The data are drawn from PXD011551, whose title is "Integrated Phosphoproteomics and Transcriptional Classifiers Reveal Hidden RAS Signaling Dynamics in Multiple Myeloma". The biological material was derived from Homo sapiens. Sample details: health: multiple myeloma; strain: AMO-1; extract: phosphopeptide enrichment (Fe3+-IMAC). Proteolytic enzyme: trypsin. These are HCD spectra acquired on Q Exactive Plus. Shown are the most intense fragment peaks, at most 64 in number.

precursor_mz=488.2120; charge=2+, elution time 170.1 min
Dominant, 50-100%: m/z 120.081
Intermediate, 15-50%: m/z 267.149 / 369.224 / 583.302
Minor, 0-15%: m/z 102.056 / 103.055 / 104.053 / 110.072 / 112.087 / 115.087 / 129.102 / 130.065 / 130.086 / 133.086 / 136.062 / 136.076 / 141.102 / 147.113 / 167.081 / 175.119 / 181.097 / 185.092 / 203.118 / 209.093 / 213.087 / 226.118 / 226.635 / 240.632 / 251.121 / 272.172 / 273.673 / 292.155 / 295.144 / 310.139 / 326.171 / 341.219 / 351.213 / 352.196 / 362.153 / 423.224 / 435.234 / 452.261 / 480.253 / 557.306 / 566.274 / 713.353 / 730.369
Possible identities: {"FFMT[Phospho]PPR": "99%"}
Chemical formula: C43H63N10O12PS
Precursor mass error: +0.9 ppm
Matched intensity: 76%
Protein: Protein lin-9 homolog (LIN9, Q5TKA1)
Residues: 294-300
Observed mass: 974.409 Da
Marked peaks: imm M 104.053, imm R-NH3 112.087, imm F 120.081, y1+ 175.119, y4-H3PO4++ 226.635, a2+ 267.149, y2+ 272.172, y5-H3PO4++ 292.155, b2+ 295.144, y3-H2O+ 351.213, y3-NH3+ 352.196, y3+ 369.224, y4-H3PO4+ 452.261, y5-H3PO4+ 583.302, y6-H3PO4+ 730.369